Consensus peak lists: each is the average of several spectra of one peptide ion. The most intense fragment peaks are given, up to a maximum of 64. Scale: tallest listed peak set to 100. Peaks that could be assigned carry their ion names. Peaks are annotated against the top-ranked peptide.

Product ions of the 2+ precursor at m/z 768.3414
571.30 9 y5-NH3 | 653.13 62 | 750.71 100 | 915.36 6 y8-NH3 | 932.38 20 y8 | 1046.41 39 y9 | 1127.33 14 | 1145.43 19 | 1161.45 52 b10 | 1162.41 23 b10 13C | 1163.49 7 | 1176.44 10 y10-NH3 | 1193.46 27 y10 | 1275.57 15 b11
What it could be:
#1 NVEM[Oxidation]NTNENVNNK | good, 90%
Modified residues: oxidation on M4 | Backbone bonds with an ion: 5 of 12

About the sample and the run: The sample was sourced from Plasmodium falciparum. Peptide fragmentation: CID. The fragment scans are low resolution (about ±0.5 m/z).